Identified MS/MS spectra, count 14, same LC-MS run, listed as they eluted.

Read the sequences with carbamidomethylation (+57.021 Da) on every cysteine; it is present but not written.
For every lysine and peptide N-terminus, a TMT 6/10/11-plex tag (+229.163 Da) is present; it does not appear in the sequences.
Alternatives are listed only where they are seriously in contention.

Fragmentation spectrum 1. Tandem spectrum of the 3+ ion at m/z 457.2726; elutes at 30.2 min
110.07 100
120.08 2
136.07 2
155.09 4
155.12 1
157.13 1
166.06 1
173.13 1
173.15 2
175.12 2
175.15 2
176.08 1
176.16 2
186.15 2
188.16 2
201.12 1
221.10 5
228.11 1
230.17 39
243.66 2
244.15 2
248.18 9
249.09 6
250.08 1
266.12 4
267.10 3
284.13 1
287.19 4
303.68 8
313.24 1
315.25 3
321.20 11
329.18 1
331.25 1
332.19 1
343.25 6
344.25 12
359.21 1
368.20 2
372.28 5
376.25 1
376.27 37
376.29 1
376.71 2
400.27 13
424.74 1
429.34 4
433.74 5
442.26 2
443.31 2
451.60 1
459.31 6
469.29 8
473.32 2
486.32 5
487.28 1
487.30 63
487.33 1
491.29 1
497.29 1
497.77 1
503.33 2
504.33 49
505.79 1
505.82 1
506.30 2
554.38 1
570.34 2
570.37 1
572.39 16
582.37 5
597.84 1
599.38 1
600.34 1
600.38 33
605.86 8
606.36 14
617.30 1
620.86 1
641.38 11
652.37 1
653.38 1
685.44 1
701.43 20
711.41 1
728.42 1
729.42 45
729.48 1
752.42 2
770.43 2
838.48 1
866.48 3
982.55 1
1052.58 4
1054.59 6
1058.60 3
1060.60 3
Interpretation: GLSLEHQK
Est. probability: 0.99
Matched intensity: 76%
Source protein: Protein MTSS 2 (Mtss2, Q6P9S0)
Location: 417-424
Species: Mus musculus
Order taken from the database: none
Labelled peaks:
y1 376.27
y2 504.33
y3 641.38
y3²⁺ 321.20
y4 770.43
y5²⁺ 442.26
b1 287.19
b2 400.27
b3 487.30
b4 600.38
b5 729.42
b6 866.48
b6²⁺ 433.74
b7²⁺ 497.77
y2-H2O 486.32
y2-NH3²⁺ 244.15
y4-H2O 752.42
y4-H2O²⁺ 376.71
b3-H2O 469.29
b4-H2O 582.37
b5-H2O 711.41
b6-H2O²⁺ 424.74
a2 372.28
a3 459.31
a4 572.39
a5 701.43
a6 838.48
prec-NH3³⁺ 451.60
LS-CO internal 173.13
LS internal 201.12
EH-H2O internal 249.09
HQ internal 266.12
EH internal 267.10
H immonium 110.07
intact tag 230.17

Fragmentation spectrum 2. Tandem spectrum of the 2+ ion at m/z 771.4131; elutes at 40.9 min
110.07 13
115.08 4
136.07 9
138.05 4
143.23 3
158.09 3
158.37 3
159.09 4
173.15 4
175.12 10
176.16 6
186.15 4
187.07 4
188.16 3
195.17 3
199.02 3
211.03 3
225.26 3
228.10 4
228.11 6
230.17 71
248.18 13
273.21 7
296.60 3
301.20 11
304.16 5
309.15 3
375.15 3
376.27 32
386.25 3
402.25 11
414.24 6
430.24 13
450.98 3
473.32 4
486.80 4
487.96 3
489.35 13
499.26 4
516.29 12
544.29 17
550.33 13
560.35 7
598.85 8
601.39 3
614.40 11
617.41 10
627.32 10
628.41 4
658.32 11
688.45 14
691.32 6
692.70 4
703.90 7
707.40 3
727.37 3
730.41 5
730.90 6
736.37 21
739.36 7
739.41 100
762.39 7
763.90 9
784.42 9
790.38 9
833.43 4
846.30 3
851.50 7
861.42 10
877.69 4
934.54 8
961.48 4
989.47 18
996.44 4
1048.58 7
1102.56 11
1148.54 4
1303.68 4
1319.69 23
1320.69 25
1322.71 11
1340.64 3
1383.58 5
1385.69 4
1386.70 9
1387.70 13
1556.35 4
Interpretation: AENM[+15.9949]YAQIK
Est. probability: 0.99
Matched intensity: 50%
Source protein: Microtubule-actin cross-linking factor 1, isoforms 6/7 (Macf1, Q69ZZ9)
Location: 1787-1795
Species: Mus musculus
Order taken from the database: none
Labelled peaks:
y1 376.27
y2 489.35
y3 617.41
y4 688.45
y5 851.50
b1 301.20
b2 430.24
b3 544.29
b4 691.32
y6-CH4SO 934.54
y7-CH4SO 1048.58
b4-CH4SO 627.32
b5-CH4SO 790.38
b6-CH4SO 861.42
b7-CH4SO 989.47
b8-CH4SO 1102.56
b8-H2O 1148.54
a1 273.21
a2 402.25
a3 516.29
prec-CH4SO²⁺ 739.41
Y immonium 136.07
intact tag 230.17

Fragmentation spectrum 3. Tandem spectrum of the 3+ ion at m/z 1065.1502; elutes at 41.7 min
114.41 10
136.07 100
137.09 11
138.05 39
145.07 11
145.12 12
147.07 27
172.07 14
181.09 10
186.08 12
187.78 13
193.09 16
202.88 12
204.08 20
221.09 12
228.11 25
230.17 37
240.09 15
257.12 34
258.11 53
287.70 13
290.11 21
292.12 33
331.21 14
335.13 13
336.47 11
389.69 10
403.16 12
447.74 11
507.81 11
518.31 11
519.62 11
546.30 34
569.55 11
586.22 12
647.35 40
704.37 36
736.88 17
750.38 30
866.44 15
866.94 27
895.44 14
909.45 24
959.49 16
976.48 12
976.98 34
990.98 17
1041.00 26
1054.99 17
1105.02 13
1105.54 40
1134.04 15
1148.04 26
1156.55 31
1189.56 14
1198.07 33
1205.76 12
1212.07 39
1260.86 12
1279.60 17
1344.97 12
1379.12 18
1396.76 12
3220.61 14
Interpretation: TSQTGPSAQQQRPYGYEQGQYGNYQQ
Est. probability: 0.90
Matched intensity: 34%
Source protein: Calcium-responsive transactivator (Ss18l1, Q8BW22)
Location: 377-402
Species: Mus musculus
Order taken from the database: S2-Q3, P6-A8, Q9-R12, P13-E17, Q18-Q25
Labelled peaks:
y1 147.07
b1 331.21
b3 546.30
b4 647.35
b5 704.37
b8 959.49
b12²⁺ 750.38
b17²⁺ 1054.99
y2-H2O 257.12
y2-NH3 258.11
a3 518.31
YGN internal 335.13
Y immonium 136.07
intact tag 230.17

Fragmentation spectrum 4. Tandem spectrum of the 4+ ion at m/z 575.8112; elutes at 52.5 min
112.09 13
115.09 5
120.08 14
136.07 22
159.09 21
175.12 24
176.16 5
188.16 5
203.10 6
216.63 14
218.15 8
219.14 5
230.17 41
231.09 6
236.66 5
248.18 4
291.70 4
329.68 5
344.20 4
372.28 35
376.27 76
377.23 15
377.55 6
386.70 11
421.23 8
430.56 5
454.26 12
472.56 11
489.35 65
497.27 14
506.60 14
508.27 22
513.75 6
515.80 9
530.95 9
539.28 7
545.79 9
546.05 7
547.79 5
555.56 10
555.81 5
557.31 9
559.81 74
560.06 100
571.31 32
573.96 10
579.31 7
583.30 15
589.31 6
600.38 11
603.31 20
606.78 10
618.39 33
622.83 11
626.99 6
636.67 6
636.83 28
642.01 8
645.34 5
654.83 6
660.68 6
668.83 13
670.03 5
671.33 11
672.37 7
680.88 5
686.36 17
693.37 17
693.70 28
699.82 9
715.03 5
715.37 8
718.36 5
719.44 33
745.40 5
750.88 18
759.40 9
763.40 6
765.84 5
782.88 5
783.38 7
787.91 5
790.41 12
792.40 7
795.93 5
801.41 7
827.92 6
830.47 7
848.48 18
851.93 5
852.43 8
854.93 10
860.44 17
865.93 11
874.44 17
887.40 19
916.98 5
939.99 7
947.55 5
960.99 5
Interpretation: M[+15.9949]IREYRQMVETELK
Est. probability: 0.98
Matched intensity: 45%
Source protein: 14-3-3 protein epsilon (Ywhae, P62259)
Location: 81-94
Species: Mus musculus
Order taken from the database: I2-R3, Y5-R6, Q7-M8
Labelled peaks:
y1 376.27
y2 489.35
y3 618.39
y4 719.44
y5 848.48
y6 947.55
y10²⁺ 763.40
y11²⁺ 827.92
y13³⁺ 642.01
b6²⁺ 547.79
y3-H2O 600.38
y5-H2O 830.47
b6-NH3²⁺ 539.28
b7-NH3²⁺ 603.31
b8-NH3²⁺ 668.83
b9-NH3²⁺ 718.36
b10-NH3²⁺ 782.88
prec-CH4SO⁴⁺ 559.81
prec-H2O⁴⁺ 571.31
R-NH3 immonium 112.09
Y immonium 136.07
intact tag 230.17
prec-CH4SO⁴⁺ M+1 560.06
b10-NH3²⁺ M+1 783.38

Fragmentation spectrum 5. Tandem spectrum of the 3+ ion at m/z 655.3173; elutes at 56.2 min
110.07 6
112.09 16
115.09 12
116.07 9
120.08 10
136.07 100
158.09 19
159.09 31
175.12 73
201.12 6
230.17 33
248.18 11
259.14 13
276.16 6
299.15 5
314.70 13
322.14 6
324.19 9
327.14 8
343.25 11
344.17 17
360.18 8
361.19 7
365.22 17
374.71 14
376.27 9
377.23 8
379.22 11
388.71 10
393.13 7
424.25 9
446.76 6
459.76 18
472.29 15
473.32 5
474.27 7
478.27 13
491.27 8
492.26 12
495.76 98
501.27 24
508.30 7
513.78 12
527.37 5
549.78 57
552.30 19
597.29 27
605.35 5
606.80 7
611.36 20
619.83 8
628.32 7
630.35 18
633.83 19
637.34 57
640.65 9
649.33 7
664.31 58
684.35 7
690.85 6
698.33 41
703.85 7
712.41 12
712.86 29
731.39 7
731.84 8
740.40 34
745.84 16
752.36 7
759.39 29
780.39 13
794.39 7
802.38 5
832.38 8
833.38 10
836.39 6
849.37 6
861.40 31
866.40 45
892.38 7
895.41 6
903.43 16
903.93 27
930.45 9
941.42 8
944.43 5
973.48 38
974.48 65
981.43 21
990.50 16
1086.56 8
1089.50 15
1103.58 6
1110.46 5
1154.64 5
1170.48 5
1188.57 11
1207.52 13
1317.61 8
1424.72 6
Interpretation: IEREPEDNDYLWR
Est. probability: 0.99
Matched intensity: 43%
Source protein: Anion exchange protein (Slc4a4, E9Q8N8)
Location: 1074-1086
Species: Mus musculus
Order taken from the database: none
Labelled peaks:
y1 175.12
y2 361.19
y3 474.27
y4 637.34
y5 752.36
y6 866.40
y7 981.43
y8 1110.46
y9 1207.52
b1 343.25
b2 472.29
b3²⁺ 314.70
b4²⁺ 379.22
b6²⁺ 492.26
b7²⁺ 549.78
b8²⁺ 606.80
b9²⁺ 664.31
b10²⁺ 745.84
b11²⁺ 802.38
b12²⁺ 895.41
y1-NH3 158.09
y2-NH3 344.17
y6-NH3 849.37
b3-NH3 611.36
b4-NH3 740.40
NDY internal 393.13
R-NH3 immonium 112.09
Y immonium 136.07
W immonium 159.09
intact tag 230.17

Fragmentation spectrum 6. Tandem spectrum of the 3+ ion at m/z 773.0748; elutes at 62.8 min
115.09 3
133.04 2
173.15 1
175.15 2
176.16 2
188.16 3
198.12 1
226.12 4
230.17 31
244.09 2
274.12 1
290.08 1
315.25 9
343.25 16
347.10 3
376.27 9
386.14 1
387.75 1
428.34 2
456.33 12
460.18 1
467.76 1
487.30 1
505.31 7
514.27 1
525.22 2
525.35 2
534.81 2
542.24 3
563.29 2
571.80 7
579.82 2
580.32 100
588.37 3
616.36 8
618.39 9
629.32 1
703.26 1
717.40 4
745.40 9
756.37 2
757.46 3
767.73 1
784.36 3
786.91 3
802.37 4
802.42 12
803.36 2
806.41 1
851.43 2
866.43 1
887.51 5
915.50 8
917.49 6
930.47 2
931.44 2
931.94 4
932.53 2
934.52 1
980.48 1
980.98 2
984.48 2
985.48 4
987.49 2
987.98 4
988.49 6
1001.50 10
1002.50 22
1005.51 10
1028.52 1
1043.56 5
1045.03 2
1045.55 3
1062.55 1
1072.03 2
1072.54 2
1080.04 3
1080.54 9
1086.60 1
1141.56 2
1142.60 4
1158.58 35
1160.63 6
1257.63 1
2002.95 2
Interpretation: LLCEGLQDPQCRLEK
Est. probability: 0.99
Matched intensity: 75%
Source protein: Ribonuclease inhibitor (Rnh1, Q91VI7)
Location: 127-141
Species: Mus musculus
Order taken from the database: P9-Q10
Labelled peaks:
y1 376.27
y2 505.31
y3 618.39
y4²⁺ 387.75
y5 934.52
y5²⁺ 467.76
y7²⁺ 580.32
y11²⁺ 786.91
y12²⁺ 851.43
y13²⁺ 931.44
y14²⁺ 987.98
b1 343.25
b2 456.33
b3 616.36
b4 745.40
b5 802.42
b6 915.50
b7 1043.56
b8 1158.58
y2-H2O 487.30
y4-NH3 757.46
y5-NH3 917.49
y6-NH3 1045.55
y7-NH3 1142.60
y7-NH3²⁺ 571.80
y8-NH3 1257.63
y8-NH3²⁺ 629.32
b8-NH3 1141.56
a1 315.25
a2 428.34
a3 588.37
a4 717.40
a6 887.51
PQ-CO internal 198.12
PQ internal 226.12
QD internal 244.09
LC internal 274.12
CE internal 290.08
CEG internal 347.10
PQC internal 386.14
LCEG internal 460.18
PQCR internal 542.24
PQCRLE internal 784.36
C(cam) immonium 133.04
intact tag 230.17
y13²⁺ M+1 931.94
y14²⁺ M+1 988.49

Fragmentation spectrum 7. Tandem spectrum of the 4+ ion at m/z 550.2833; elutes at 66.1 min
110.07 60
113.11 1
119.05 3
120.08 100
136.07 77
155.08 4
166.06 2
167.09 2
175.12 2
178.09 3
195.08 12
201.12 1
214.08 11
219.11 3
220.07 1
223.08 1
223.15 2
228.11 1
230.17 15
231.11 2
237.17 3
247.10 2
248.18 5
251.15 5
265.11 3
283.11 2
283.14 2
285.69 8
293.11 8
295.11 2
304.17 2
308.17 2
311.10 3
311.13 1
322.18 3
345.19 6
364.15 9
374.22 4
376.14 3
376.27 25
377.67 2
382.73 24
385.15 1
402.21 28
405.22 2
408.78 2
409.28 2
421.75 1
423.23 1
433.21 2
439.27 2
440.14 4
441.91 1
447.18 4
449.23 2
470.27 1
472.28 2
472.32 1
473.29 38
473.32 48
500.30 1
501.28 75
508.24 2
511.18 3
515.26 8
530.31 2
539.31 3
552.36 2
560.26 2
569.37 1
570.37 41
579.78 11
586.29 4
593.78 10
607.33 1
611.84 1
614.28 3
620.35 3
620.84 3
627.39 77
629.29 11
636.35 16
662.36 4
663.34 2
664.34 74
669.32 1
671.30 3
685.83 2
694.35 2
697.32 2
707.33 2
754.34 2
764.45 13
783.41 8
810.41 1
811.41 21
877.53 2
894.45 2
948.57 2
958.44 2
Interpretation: DGVYFM[+15.9949]YEALHGPPK
Est. probability: 0.99
Matched intensity: 86%
Source protein: Adenylosuccinate synthetase isozyme 1 (Adss1, P28650)
Location: 234-248
Species: Mus musculus
Order taken from the database: none
Labelled peaks:
y1 376.27
y2 473.32
y2²⁺ 237.17
y3 570.37
y3²⁺ 285.69
y4 627.39
y5 764.45
y5²⁺ 382.73
y6 877.53
y6²⁺ 439.27
y7 948.57
y8²⁺ 539.31
y9²⁺ 620.84
y10²⁺ 694.35
b1 345.19
b2 402.21
b3 501.28
b4 664.34
b5 811.41
b6 958.44
y3-H2O 552.36
y8-H2O²⁺ 530.31
y9-H2O²⁺ 611.84
y10-CH4SO²⁺ 662.36
a2 374.22
a3 473.29
a4 636.35
a5 783.41
GP internal 155.08
HG-CO internal 167.09
HG internal 195.08
LH-CO internal 223.15
LH internal 251.15
YE-CO internal 265.11
M[+15.9949]Y-CO internal 283.11
YF-CO internal 283.14
YE internal 293.11
FM[+15.9949] internal 295.11
LHG internal 308.17
M[+15.9949]Y internal 311.10
YF internal 311.13
ALH internal 322.18
YEA internal 364.15
LHGP internal 405.22
M[+15.9949]YE internal 440.14
M[+15.9949]YEA internal 511.18
H immonium 110.07
F immonium 120.08
Y immonium 136.07
intact tag 230.17

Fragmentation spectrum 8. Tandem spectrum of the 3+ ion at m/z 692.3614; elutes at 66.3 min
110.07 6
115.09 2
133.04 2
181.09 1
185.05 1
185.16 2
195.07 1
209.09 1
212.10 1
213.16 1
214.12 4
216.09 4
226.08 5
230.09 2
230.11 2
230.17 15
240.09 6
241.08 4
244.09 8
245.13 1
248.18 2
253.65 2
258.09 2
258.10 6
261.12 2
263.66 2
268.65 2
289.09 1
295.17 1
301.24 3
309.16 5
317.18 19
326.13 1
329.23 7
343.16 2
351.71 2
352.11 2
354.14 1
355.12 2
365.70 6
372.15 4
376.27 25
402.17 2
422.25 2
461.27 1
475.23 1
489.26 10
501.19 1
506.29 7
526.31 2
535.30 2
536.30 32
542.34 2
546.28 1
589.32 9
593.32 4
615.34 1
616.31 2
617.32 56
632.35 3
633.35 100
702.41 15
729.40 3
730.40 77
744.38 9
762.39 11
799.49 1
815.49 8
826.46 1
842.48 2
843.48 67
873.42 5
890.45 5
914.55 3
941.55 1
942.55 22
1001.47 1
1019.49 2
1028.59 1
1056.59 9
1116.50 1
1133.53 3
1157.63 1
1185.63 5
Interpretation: VCQLLVNEQEPCK
Est. probability: 0.99
Matched intensity: 88%
Source protein: Ubiquitin carboxyl-terminal hydrolase 47 (Usp47, Q8BY87)
Location: 1128-1140
Species: Mus musculus
Order taken from the database: none
Labelled peaks:
y1 376.27
y2 536.30
y2²⁺ 268.65
y3 633.35
y3²⁺ 317.18
y4 762.39
y5 890.45
y6 1019.49
y7 1133.53
b1 329.23
b2 489.26
b3 617.32
b4 730.40
b5 843.48
b6 942.55
b7 1056.59
b8 1185.63
y3-H2O 615.34
y4-H2O 744.38
y5-NH3 873.42
y6-H2O 1001.47
y7-NH3 1116.50
b5-NH3 826.46
a1 301.24
a2 461.27
a3 589.32
a4 702.41
a5 815.49
a6 914.55
a7 1028.59
a8 1157.63
LV-CO internal 185.16
LV internal 213.16
VN internal 214.12
NE-CO internal 216.09
NE-H2O internal 226.08
PC-CO internal 230.09
EQ-CO internal 230.11
EQ-H2O internal 240.09
NE internal 244.09
PC internal 258.09
EQ internal 258.10
CQ internal 289.09
VNE internal 343.16
NEQ-H2O internal 354.14
NEQ internal 372.15
CQL internal 402.17
NEQE internal 501.19
C(cam) immonium 133.04
intact tag 230.17

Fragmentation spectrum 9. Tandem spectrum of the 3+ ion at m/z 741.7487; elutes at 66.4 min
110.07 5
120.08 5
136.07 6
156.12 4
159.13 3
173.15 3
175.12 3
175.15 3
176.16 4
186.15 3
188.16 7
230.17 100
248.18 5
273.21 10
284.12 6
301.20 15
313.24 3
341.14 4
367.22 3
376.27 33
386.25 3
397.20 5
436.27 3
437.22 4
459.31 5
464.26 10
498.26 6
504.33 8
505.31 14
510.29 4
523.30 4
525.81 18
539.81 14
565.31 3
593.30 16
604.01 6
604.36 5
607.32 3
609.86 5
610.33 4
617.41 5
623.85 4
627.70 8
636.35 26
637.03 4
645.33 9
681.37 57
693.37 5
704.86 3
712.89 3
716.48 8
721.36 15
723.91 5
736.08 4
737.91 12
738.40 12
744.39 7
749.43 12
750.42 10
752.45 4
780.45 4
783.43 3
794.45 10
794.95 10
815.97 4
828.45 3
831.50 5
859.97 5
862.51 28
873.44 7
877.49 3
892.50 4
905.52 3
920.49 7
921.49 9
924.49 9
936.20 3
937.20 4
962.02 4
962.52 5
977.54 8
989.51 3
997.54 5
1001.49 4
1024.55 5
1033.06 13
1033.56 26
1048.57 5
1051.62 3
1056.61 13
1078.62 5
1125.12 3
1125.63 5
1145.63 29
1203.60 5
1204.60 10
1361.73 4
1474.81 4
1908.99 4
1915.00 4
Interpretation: AYEQKPADLLMEK
Est. probability: 0.99
Matched intensity: 58%
Source protein: DNA excision repair protein ERCC-1 (Ercc1, P07903)
Location: 214-226
Species: Mus musculus
Order taken from the database: none
Labelled peaks:
y1 376.27
y2 505.31
y3 636.35
y4 749.43
y5 862.51
y6 977.54
y7 1048.57
y8 1145.63
y10²⁺ 815.97
y12²⁺ 962.02
b1 301.20
b2 464.26
b3 593.30
b4 721.36
b5 1078.62
b5²⁺ 539.81
b7²⁺ 623.85
b8 1361.73
b8²⁺ 681.37
b9 1474.81
b9²⁺ 737.91
b10²⁺ 794.45
b11²⁺ 859.97
b12²⁺ 924.49
a1 273.21
a2 436.27
a3 565.31
a4 693.37
prec-NH3³⁺ 736.08
PAD internal 284.12
PADL internal 397.20
PADLL internal 510.29
Y immonium 136.07
intact tag 230.17
b10²⁺ M+1 794.95
y12²⁺ M+1 962.52

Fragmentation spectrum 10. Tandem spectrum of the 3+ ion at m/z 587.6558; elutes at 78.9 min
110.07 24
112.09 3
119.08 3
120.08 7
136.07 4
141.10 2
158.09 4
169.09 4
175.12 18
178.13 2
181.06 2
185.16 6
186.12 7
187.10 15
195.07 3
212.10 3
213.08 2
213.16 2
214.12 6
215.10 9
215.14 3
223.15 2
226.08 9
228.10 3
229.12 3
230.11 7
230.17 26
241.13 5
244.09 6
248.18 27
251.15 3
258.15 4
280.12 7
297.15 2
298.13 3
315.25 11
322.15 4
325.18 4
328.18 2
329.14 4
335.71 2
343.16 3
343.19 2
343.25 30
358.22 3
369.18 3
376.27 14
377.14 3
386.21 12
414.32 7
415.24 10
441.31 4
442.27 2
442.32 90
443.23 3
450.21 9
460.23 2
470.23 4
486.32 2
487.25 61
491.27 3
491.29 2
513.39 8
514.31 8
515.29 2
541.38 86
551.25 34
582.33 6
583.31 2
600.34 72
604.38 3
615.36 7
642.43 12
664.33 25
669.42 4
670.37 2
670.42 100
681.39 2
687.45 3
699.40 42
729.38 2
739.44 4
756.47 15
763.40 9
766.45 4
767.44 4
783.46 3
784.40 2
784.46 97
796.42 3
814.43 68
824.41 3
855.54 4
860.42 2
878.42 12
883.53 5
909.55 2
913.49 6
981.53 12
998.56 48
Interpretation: LVVENVDVLTQM[+15.9949]R
Est. probability: 0.99
Matched intensity: 82%
Source protein: Nck-associated protein 1 (Nckap1, P28660)
Location: 869-881
Species: Mus musculus
Order taken from the database: none
Labelled peaks:
y1 175.12
y2 322.15
y3 450.21
y4 551.25
y5 664.33
y6 763.40
y7 878.42
b1 343.25
b2 442.32
b3 541.38
b4 670.42
b5 784.46
b6 883.53
b7 998.56
y1-NH3 158.09
y2-CH4SO 258.15
y3-CH4SO 386.21
y4-CH4SO 487.25
y5-CH4SO 600.34
y6-CH4SO 699.40
y7-CH4SO 814.43
y7-H2O 860.42
y8-CH4SO 913.49
b5-H2O 766.45
b5-NH3 767.44
b7-NH3 981.53
a1 315.25
a2 414.32
a3 513.39
a4 642.43
a5 756.47
a6 855.54
VL-CO internal 185.16
NV-CO internal 186.12
VD-CO internal 187.10
TQ-H2O internal 212.10
VL internal 213.16
NV internal 214.12
VD internal 215.10
LT internal 215.14
EN-H2O internal 226.08
VE internal 229.12
TQ internal 230.11
EN internal 244.09
LTQ-H2O internal 325.18
VVE internal 328.18
NVD internal 329.14
VEN internal 343.16
LTQ internal 343.19
TQM[+15.9949] internal 377.14
R-NH3 immonium 112.09
intact tag 230.17

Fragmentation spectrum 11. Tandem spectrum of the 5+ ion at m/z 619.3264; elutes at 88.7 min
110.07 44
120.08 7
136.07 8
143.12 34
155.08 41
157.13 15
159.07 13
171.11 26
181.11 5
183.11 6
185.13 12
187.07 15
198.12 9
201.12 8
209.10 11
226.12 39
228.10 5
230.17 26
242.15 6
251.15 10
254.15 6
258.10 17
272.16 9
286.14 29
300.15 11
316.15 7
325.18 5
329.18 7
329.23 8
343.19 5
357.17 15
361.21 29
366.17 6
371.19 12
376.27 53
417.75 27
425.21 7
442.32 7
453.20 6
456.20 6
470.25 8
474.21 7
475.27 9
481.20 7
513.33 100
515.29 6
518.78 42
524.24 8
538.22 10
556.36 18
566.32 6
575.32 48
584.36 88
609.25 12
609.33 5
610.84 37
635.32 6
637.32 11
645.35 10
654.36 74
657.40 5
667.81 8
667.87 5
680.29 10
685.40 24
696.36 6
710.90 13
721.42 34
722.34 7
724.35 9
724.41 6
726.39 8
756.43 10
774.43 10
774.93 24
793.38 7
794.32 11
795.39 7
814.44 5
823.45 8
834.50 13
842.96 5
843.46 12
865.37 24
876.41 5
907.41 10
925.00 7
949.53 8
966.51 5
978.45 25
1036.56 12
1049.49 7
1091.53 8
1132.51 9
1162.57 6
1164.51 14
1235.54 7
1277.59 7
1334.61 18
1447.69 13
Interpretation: VLNEAVGAMMYHTITLTREDLEK
Est. probability: 0.90
Matched intensity: 14%
Source protein: C-terminal-binding protein 2 (Ctbp2, P56546)
Location: 72-94
Species: Mus musculus
Order taken from the database: V6-Y11, T13-E22
Labelled peaks:
y1 376.27
y11²⁺ 774.43
y12²⁺ 842.96
b1 329.23
b2 442.32
b3 556.36
b4 685.40
b5 756.43
a4 657.40
H immonium 110.07
Y immonium 136.07
intact tag 230.17

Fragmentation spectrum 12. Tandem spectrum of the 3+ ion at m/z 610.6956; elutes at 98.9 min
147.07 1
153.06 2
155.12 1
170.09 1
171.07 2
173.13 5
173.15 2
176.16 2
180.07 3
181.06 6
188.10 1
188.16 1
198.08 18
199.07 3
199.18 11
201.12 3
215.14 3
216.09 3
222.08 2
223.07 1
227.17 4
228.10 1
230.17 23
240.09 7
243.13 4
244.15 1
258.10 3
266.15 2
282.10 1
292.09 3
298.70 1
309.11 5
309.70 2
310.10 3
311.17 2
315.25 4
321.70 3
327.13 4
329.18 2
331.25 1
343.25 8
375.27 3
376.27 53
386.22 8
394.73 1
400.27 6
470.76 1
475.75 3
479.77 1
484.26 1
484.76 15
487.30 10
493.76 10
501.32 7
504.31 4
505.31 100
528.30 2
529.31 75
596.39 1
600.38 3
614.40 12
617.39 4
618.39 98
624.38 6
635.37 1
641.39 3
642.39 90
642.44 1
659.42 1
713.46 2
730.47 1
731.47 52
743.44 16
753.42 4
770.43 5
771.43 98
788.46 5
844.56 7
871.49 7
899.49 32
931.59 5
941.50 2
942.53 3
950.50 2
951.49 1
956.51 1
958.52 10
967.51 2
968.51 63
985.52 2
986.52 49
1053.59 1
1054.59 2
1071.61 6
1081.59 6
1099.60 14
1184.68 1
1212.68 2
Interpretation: IGELEQSLLLEK
Est. probability: 0.99
Matched intensity: 87%
Order taken from the database: none
Labelled peaks:
y1 376.27
y2 505.31
y3 618.39
y3²⁺ 309.70
y4 731.47
y5 844.56
y6 931.59
b1 343.25
b2 400.27
b3 529.31
b4 642.39
b5 771.43
b6 899.49
b7 986.52
b8 1099.60
b9 1212.68
y2-H2O 487.30
y2-H2O²⁺ 244.15
y3-H2O 600.38
y4-H2O 713.46
b4-H2O 624.38
b5-H2O 753.42
b7-H2O 968.51
b8-H2O 1081.59
a1 315.25
a3 501.32
a4 614.40
a5 743.44
a6 871.49
a7 958.52
a8 1071.61
a9 1184.68
SL-CO internal 173.13
QS-CO internal 188.10
QS-H2O internal 198.08
LL-CO internal 199.18
SL internal 201.12
EL-CO internal 215.14
QS internal 216.09
LL internal 227.17
EQ-H2O internal 240.09
EL internal 243.13
EQ internal 258.10
QSL-H2O internal 311.17
QSL internal 329.18
intact tag 230.17

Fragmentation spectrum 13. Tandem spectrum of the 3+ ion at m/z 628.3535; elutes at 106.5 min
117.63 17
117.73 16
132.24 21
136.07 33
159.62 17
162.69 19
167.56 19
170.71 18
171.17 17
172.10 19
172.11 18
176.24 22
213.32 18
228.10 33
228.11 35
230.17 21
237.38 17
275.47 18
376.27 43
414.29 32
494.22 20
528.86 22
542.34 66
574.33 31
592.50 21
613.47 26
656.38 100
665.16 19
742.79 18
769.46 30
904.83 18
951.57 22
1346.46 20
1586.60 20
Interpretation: LAQNILSYLDM[+15.9949]K
Est. probability: 0.90
Matched intensity: 43%
Source protein: BAG family molecular chaperone regulator 5 (Bag5, Q8CI32)
Location: 430-441
Species: Mus musculus
Order taken from the database: L1-A2, L6-M11
Labelled peaks:
y1 376.27
b2 414.29
b3 542.34
b4 656.38
b5 769.46
y3-CH4SO 574.33
b7-H2O 951.57
Y immonium 136.07
intact tag 230.17

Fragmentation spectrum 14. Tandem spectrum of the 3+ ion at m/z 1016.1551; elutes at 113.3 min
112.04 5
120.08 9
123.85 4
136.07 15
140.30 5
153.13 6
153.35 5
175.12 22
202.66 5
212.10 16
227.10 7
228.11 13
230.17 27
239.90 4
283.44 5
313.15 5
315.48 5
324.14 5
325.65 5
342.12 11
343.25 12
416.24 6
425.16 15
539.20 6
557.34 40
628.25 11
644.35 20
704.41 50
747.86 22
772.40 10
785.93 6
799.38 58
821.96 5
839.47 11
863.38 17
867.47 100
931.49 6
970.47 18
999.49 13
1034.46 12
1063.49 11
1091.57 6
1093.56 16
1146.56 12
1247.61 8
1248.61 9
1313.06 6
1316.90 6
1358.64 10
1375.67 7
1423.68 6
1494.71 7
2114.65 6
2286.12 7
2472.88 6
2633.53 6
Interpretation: IVDFYPEDTNALQTFSIPTM[+15.9949]EVDR
Est. probability: 0.90
Matched intensity: 65%
Source protein: Nuclear receptor 2C2-associated protein (Nr2c2ap, Q3TV70)
Location: 89-112
Species: Mus musculus
Order taken from the database: V2-D3, P6-E7, D8-N10, L12-F15, S16-I17, P18-D23
Labelled peaks:
y1 175.12
y7 863.38
y9 1063.49
b1 343.25
b3 557.34
b4 704.41
b5 867.47
b7 1093.56
b10 1423.68
b11 1494.71
y5-H2O²⁺ 324.14
y7-CH4SO 799.38
y9-CH4SO 999.49
y10-CH4SO 1146.56
y11-CH4SO 1247.61
y12-CH4SO 1375.67
a5 839.47
PE internal 227.10
PED internal 342.12
PEDTNA internal 628.25
F immonium 120.08
Y immonium 136.07
intact tag 230.17
y11-CH4SO M+1 1248.61

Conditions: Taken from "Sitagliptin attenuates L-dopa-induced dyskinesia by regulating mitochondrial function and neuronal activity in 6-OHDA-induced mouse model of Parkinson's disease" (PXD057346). The sample derives from Mus musculus. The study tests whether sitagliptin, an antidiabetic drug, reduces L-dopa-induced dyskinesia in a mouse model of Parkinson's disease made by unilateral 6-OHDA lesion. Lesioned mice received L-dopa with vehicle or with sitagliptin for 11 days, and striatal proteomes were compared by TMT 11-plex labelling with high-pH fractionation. Sample details: run type: fraction series; material: striatum; mixed conditions: vehicle + L-dopa and sitagliptin + L-dopa; fraction: fraction 01. Digestion protease: trypsin. How were the spectra acquired? On Orbitrap Exploris 240, using HCD.